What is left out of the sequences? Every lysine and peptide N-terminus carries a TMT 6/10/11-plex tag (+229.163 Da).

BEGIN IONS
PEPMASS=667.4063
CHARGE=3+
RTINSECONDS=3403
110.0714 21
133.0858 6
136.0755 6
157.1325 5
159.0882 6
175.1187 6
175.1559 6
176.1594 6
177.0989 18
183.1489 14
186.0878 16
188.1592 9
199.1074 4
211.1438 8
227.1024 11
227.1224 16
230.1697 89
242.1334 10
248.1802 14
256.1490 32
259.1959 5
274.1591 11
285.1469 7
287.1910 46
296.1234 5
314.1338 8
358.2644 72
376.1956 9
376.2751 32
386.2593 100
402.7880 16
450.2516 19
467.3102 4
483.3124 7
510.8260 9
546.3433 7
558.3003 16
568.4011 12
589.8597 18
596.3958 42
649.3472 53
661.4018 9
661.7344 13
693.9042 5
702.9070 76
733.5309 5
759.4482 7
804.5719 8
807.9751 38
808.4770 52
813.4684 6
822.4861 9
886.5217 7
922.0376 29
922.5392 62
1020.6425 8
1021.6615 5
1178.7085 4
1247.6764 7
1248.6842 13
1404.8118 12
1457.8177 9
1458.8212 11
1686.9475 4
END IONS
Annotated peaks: y1 +K = 376.2751, y2 +K = 733.5309, y3 +A = 804.5719, y3(2+) = 402.7880, y4(2+) +E = 467.3102, y5 +S = 1020.6425, y5(2+) = 510.8260, y6(2+) +A = 546.3433, y7 +S = 1178.7085, y7(2+) = 589.8597, y9 +PE = 1404.8118, y9(2+) = 702.9070, y10(2+) +L = 759.4482, y11(2+) +P = 807.9751, b1 +G = 287.1910, b2 +V = 386.2593, b3 +P = 483.3124, b4 +L = 596.3958, b6 +PE = 822.4861, y9-H2O(2+) = 693.9042, a1 = 259.1959, a2 = 358.2644, a4 = 568.4011, parent-H2O(3+) = 661.4018, parent-NH3(3+) = 661.7344, internal-PL-CO = 183.1489, internal-PE-CO = 199.1074, internal-PL = 211.1438, internal-PE = 227.1024, internal-PES-H2O = 296.1234, internal-PES = 314.1338, whole tag = 230.1697, y11(2+) 13C = 808.4770
Likeliest peptide: GVPLPESASEAKK
Reliability: very strong
Elemental formula: C81[13C]12H157N18[15N]3O26
Calculated monoisotopic mass: 1999.1922 Da
Mass error: +2.4 ppm
Explained intensity: 63%
Backbone bonds with an ion: 11 of 12
Order taken from the database: P5-E6

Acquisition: The analysed material came from Plasmodium falciparum. Experimental condition: material: schizont-infected erythrocytes; genotype: PfAIP-2xFKBP-GFP with mCherry-FRB-BirA* ligase; extract: streptavidin enrichment of biotinylated proteins; method: TMT labelling, nanoLC-MS/MS Q Exactive Plus, positive DDA; mixed samples: rapalog-treated and untreated. Protein cleavage by trypsin.